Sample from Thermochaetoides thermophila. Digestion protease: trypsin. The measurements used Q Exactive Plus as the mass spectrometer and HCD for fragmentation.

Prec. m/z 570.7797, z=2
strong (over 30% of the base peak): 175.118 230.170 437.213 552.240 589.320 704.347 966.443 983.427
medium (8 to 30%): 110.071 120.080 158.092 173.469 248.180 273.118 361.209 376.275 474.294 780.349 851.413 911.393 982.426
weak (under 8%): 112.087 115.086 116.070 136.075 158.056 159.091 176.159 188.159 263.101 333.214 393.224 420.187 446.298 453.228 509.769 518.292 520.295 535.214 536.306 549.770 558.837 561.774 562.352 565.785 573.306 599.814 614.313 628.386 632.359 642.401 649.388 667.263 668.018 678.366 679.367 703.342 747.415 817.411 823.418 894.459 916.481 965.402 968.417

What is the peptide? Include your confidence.
[+229.1629]-MLDDFDR
Confidence: 99%
Runners-up: n/a

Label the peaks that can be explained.
112.087 (imm. R-NH3); 120.080 (imm. F); 158.092 (y1-NH3); 175.118 (y1); 230.170 (cleaved tag); 263.101 (int DF); 273.118 (y2-NH3); 333.214 (a1); 361.209 (b1); 420.187 (y3-NH3); 437.213 (y3); 446.298 (a2); 474.294 (b2); 535.214 (y4-NH3); 552.240 (y4); 561.774 (parent-H2O++); 589.320 (b3); 667.263 (y5); 704.347 (b4); 780.349 (y6); 823.418 (a5); 851.413 (b5); 966.443 (b6)

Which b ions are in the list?
b1, b2, b3, b4, b5 and b6.

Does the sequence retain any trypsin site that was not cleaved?
There are none.

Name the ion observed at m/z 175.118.
The peak at m/z 175.118 comes from y1, that is, the last residue (R), charge 1+.

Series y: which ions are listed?
y1, y3, y4, y5 and y6.